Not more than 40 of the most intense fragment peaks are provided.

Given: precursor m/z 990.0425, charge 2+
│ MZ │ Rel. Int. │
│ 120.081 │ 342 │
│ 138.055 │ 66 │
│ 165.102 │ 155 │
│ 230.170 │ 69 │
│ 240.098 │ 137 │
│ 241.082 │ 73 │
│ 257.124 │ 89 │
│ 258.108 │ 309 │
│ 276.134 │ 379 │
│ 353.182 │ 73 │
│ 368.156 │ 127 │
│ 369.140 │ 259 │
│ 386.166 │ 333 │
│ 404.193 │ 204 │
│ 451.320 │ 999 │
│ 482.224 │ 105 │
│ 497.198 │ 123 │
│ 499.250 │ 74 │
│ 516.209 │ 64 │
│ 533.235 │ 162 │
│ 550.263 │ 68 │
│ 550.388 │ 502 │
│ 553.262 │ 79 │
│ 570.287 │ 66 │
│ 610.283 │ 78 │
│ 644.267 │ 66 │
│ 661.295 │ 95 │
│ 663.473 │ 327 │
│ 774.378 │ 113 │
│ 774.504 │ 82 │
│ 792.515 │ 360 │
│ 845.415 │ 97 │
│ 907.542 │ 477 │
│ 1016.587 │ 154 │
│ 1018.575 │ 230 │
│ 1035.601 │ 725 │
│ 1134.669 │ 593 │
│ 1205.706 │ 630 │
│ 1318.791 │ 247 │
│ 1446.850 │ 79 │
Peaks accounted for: 451.320 is y1 +K(tmtpro), 550.388 is y2 +V, 663.473 is y3 +L, 792.515 is y4 +E, 907.542 is y5 +D, 1035.601 is y6 +Q, 1134.669 is y7 +V, 1205.706 is y8 +A, 1318.791 is y9 +L, 1446.850 is y10 +Q, 276.134 is b2 +FQ, 404.193 is b3 +Q, 533.235 is b4 +E, 661.295 is b5 +Q, 774.378 is b6 +L, 845.415 is b7 +A, 774.504 is y4-H2O, 1018.575 is y6-NH3, 516.209 is b4-NH3, 644.267 is b5-NH3, 240.098 is internal QE-H2O, 257.124 is internal QQ, 258.108 is internal QE, 368.156 is internal QQE-H2O, 386.166 is internal QQE, 499.250 is internal QEQL, 120.081 is F immonium
Putative peptide: FQQEQLAVQDELVK(tmtpro) [high, 99%]
Precursor mass error: +0.4 ppm
Bond coverage: 12 of 13
Protein match: MICOS complex subunit Mic25 (Chchd6, D4A7N1)
Organism: Rattus norvegicus
Stretches of unproven order: F1-Q2

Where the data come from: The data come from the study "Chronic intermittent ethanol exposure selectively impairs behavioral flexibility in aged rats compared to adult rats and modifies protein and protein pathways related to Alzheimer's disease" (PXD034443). The sample was prepared from Rattus norvegicus. Enzymatic digestion was performed using trypsin. The data come from Q Exactive HF.